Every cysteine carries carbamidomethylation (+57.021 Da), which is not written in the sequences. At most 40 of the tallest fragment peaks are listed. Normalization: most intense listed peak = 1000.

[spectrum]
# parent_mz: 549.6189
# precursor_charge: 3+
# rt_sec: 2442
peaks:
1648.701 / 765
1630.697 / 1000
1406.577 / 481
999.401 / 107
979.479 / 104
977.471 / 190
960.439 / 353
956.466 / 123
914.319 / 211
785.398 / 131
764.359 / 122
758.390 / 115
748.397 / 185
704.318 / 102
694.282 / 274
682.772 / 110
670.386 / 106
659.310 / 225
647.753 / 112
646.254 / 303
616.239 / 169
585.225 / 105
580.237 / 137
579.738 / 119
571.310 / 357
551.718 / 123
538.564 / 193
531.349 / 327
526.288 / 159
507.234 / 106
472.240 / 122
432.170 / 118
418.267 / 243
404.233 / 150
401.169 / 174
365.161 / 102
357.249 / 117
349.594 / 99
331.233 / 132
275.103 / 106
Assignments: 331.233 (y3); 418.267 (y4); 472.240 (b4); 531.349 (y5); 571.310 (b5); 670.386 (b6); 748.397 (y7); 785.398 (b7); 956.466 (b9); 960.439 (y9-NH3); 977.471 (y9)
Assignment: VKDEVVDNGCLSALK
Confidence: confident
Mass error: +0.2 ppm
Measured neutral mass: 1645.835 Da

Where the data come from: Protease used: trypsin. Instrument for these spectra: timsTOF Pro.